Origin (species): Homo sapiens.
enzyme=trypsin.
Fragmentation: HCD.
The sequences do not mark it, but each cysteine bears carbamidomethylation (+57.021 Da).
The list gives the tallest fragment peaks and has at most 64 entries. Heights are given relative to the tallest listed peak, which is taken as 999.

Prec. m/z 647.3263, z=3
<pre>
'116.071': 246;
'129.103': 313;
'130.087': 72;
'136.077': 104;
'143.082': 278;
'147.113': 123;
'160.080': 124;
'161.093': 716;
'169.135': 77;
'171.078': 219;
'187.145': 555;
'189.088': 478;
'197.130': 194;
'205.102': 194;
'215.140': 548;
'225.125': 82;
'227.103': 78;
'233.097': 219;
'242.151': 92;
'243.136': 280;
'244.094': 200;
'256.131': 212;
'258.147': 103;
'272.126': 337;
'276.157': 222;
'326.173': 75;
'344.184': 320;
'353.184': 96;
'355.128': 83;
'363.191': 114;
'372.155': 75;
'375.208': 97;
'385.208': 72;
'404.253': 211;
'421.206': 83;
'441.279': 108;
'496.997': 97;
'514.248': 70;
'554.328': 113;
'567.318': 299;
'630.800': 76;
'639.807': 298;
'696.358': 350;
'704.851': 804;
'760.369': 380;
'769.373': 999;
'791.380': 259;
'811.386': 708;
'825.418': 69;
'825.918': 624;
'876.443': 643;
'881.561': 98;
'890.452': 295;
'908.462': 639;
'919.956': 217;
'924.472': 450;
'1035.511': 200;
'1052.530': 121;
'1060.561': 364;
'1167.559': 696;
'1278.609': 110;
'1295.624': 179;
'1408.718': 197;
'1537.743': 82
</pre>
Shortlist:
- TSTLELQN[+0.9840]QLDEYKEK | 95%
Chemical formula: C83H134N20O33
Monoisotopic mass: 1938.9422 Da
Intensity explained: 73%
Bond coverage: 15 of 15
Species: Homo sapiens
Precursor neutral mass: 1938.957 Da
Fragment matches:
- y12++, 769.373
- y11++, 704.851
- a2, 161.093
- y6, 811.386
- y9, 1167.559
- y14++, 876.443
- y13++, 825.918
- int(TL-CO), 187.145
- int(TL), 215.140
- b2, 189.088
- y7, 924.472
- y12-H2O++, 760.369
- y5, 696.358
- b3-H2O, 272.126
- int(TLE), 344.184
- y1-H2O, 129.103
- y4, 567.318
- int(LE), 243.136
- y2, 276.157
- b2-H2O, 171.078
- y15++, 919.956
- y3, 404.253
- int(QN[+0.9840]), 244.094
- y8-NH3, 1035.511
- int(TL-H2O), 197.130
- y10, 1295.624
- y1, 147.113
- y8, 1052.530
- Y immonium, 136.077
- y2-H2O, 258.147
- int(LQ), 242.151
- y12, 1537.743
- int(LE-H2O), 225.125
- int(QN[+0.9840]Q), 372.155
- int(TLE-H2O), 326.173
- y1-NH3, 130.087
- b4-H2O, 385.208
- b5-H2O, 514.248